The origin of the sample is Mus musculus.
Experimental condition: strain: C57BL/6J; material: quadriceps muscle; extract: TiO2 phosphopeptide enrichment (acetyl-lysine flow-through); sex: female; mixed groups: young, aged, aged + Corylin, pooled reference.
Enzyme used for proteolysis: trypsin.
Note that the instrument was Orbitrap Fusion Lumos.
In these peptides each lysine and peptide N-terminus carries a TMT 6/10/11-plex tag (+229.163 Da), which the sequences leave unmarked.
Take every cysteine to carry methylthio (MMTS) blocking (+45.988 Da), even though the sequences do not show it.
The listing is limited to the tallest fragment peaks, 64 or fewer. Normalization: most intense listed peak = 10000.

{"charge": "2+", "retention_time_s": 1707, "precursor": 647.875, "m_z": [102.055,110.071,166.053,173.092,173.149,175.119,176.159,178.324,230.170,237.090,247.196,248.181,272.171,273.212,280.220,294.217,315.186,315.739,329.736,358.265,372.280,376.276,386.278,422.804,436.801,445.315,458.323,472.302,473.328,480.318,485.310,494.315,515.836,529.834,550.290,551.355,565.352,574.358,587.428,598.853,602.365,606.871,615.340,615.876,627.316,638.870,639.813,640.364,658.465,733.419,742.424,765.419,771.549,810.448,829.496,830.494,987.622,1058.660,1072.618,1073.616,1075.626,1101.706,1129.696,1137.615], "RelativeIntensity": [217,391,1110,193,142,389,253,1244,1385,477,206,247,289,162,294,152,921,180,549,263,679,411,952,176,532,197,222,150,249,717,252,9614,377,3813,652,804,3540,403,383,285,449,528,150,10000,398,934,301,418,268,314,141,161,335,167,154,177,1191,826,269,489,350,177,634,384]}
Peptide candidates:
#1 KAITDAAM[+15.9949] 99%
Modifications: oxidation on M8 | Backbone bonds with an ion: 7 of 7 | Neutral mass: 1293.735 Da
Annotation:
| m/z | ion |
|---|---|
| 102.06 | y1-CH4SO |
| 166.05 | y1 |
| 173.09 | y2-CH4SO |
| 230.17 | tag ion |
| 237.09 | y2 |
| 436.80 | b4(2+) |
| 485.31 | b5-H2O(2+) |
| 494.32 | b5(2+) |
| 529.83 | b6(2+) |
| 565.35 | b7(2+) |
| 587.43 | b1 |
| 615.88 | parent-CH4SO(2+) |
| 638.87 | parent-H2O(2+) |
| 658.47 | b2 |
| 771.55 | b3 |
| 987.62 | b5 |
| 1058.66 | b6 |
| 1101.71 | a7 |
| 1129.70 | b7 |